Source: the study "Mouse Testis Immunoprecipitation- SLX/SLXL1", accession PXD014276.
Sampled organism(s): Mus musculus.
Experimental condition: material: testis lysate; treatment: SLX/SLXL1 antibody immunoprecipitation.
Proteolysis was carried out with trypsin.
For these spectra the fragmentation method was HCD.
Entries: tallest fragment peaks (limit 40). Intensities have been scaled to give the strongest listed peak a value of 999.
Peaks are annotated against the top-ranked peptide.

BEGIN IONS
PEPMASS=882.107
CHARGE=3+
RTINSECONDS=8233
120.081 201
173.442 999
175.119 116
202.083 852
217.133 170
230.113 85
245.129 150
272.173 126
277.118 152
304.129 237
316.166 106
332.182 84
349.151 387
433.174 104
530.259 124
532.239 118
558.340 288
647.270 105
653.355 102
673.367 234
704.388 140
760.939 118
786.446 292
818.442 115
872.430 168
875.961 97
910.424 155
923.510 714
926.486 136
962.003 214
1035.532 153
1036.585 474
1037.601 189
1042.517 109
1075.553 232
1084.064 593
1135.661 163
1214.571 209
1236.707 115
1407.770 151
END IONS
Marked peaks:
* 202.083 = b2
* 923.510 = y8
* 1084.064 = y20²⁺
* 1036.585 = y9
* 349.151 = b3
* 786.446 = y7
* 558.340 = y5
* 673.367 = y6
* 1075.553 = y20-NH3²⁺
* 962.003 = y18²⁺
* 120.081 = Imm-F
* 217.133 = int PF-CO
* 1135.661 = y10
* 1035.532 = y19²⁺
* 277.118 = int FE
* 1407.770 = y13
* 245.129 = int PF
* 704.388 = y13²⁺
* 926.486 = y17²⁺
* 532.239 = int PFATD
* 760.939 = y14²⁺
* 175.119 = y1
* 818.442 = y15²⁺
* 1236.707 = y11
* 316.166 = int PFA
* 647.270 = int PFATDD
* 875.961 = y16²⁺
Peptide matches:
1) SNFEPFATDDLGNTVIHLDQALAR 0.99
Modifications: none | Elemental formula: C116H178N32O39 | Monoisotopic mass: 2643.2929 Da | Backbone bonds with an ion: 18 of 23 | Protein match: Pericentriolar material 1 protein (Pcm1, Q9R0L6) | Residues: 1498-1521